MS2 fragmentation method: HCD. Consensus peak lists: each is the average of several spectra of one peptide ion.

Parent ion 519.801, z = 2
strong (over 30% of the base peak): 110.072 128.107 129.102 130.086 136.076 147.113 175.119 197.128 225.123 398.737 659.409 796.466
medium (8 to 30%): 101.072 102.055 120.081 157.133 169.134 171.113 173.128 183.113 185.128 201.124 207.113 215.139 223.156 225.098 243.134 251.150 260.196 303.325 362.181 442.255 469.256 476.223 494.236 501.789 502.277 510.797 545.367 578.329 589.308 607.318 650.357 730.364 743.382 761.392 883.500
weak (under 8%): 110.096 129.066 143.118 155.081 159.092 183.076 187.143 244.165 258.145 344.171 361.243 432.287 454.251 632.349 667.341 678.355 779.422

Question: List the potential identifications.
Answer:
- [Acetyl]-LSHNIATLK | 0.99

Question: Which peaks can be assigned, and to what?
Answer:
147.113 y1
260.196 y2
361.243 y3
432.287 y4
545.367 y5
659.409 y6
796.466 y7
398.737 y7^2+
883.500 y8
442.255 y8^2+
243.134 b2
494.236 b4
607.318 b5
678.355 b6
129.102 y1-H2O
130.086 y1-NH3
225.123 b2-H2O
362.181 b3-H2O
476.223 b4-H2O
589.308 b5-H2O
761.392 b7-H2O
128.107 a1
215.139 a2
650.357 a6
510.797 prec-H2O^2+
157.133 internal IA-CO
185.128 internal IA
225.098 internal SH
110.072 imm H

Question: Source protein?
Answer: Iron-sulfur cluster carrier protein (mrp, P0AF08), residues 87 to 95.